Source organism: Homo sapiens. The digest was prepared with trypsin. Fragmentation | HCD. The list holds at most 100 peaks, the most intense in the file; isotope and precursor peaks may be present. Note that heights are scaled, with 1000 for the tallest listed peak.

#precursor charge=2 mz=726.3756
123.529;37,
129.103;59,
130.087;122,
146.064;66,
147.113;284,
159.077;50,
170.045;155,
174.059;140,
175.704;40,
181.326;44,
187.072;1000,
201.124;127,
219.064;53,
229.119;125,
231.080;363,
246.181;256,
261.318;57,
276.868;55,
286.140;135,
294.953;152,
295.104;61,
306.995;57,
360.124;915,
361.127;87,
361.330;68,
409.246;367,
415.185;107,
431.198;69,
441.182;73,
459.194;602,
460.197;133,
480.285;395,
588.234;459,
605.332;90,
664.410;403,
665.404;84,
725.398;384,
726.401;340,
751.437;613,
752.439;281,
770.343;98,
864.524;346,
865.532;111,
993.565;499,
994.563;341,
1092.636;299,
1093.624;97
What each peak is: 147.113 [y1+] | 246.181 [y2+] | 409.246 [y3+] | 480.285 [y4+] | 664.410 [y6+] | 751.437 [y7+] | 864.524 [y8+] | 993.565 [y9+] | 1092.636 [y10+] | 174.059 [b1+] | 231.080 [b2+] | 360.124 [b3+] | 459.194 [b4+] | 588.234 [b5+] | 129.103 [y1-H2O+] | 130.087 [y1-NH3+] | 441.182 [b4-H2O+] | 770.343 [b7-H2O+] | 146.064 [a1+] | 431.198 [a4+] | 159.077 [internal SA] | 187.072 [internal GE] | 201.124 [internal IS] | 229.119 [internal EV] | 286.140 [internal GEV] | 415.185 [internal GEVE] | 361.127 [b3+ iso1] | 460.197 [b4+ iso1] | 752.439 [y7+ iso1] | 865.532 [y8+ iso1] | 994.563 [y9+ iso1]
Possible sequences: {"(ac)-MGEVEISALAYVK": "almost certain, 99%"}
Modifications: acetylation on the N-terminus; Theoretical neutral mass: 1450.7378 Da; Share of listed intensity explained: 83%; Taxon: Homo sapiens; Measured neutral mass: 1450.737 Da; Stretches of unproven order: A8-L9